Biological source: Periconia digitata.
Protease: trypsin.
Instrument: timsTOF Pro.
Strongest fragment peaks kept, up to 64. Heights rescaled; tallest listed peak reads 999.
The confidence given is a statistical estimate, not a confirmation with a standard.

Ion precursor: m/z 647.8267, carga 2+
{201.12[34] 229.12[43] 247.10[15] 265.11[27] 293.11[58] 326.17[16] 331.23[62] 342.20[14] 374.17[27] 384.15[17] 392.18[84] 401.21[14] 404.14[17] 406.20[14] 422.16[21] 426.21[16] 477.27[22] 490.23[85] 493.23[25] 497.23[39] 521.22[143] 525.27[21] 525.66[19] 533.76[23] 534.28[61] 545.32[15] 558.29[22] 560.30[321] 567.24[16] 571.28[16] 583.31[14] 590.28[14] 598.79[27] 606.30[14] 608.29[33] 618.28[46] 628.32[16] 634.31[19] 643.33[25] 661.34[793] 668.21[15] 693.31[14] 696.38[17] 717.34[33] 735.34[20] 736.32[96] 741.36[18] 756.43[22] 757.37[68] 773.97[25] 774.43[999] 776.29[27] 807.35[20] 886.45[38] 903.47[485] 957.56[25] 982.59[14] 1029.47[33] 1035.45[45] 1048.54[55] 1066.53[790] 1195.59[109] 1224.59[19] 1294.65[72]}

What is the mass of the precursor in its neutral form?
By the relation M = (m/z − 1.00728) × 2, M is 1293.639 Da.

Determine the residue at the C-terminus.
It is lysine (K).

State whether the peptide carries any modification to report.
No modifications to list.

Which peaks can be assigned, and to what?
m/z 331.23: y3+
m/z 560.30: y6+
m/z 661.34: y7+
m/z 774.43: y8+
m/z 903.47: y9+
m/z 1066.53: y10+
m/z 533.76: y10++
m/z 1195.59: y11+
m/z 229.12: b2+
m/z 392.18: b3+
m/z 521.22: b4+
m/z 634.31: b5+
m/z 735.34: b6+
m/z 1035.45: b10+
m/z 643.33: y7-H2O+
m/z 756.43: y8-H2O+
m/z 886.45: y9-NH3+
m/z 374.17: b3-H2O+
m/z 717.34: b6-H2O+
m/z 201.12: a2+
m/z 606.30: a5+
m/z 1294.65: p+
m/z 265.11: internal EY-CO
m/z 293.11: internal EY
m/z 406.20: internal YEL

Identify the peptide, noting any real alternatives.
VEYELTGGDALK, 0.99